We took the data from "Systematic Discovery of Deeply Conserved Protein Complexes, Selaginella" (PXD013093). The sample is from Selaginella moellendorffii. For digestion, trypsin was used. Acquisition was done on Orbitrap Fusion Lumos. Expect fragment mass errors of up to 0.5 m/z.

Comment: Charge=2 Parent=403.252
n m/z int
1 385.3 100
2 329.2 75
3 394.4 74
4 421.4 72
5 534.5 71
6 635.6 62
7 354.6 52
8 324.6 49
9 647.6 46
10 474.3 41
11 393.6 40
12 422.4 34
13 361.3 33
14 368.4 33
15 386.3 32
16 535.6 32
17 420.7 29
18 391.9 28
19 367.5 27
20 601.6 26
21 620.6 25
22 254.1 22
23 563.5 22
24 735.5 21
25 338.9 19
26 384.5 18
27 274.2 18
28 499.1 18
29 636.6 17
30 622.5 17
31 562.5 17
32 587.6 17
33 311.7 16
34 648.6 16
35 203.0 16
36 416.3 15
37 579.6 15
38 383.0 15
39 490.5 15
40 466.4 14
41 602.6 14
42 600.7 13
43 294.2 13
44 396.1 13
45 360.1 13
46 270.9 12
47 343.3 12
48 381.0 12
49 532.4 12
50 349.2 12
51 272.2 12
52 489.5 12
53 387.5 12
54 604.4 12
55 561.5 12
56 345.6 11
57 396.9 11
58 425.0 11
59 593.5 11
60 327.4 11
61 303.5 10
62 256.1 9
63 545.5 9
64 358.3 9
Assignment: ASLLFVR
Probability correct: 95%
Molecular formula: C38H64N10O9 | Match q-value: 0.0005 | Observed mass: 804.489 Da | Order not shown by the fragments: A1-S2, V6-R7
Annotated peaks: 272.2: b_3, 274.2: y_2, 324.6: y_5(2+), 385.3: b_4, 386.3: b_4 iso1, 394.4: precursor-H2O(2+), 421.4: y_3, 532.4: b_5, 534.5: y_4, 535.6: y_4 iso1, 647.6: y_5, 648.6: y_5 iso1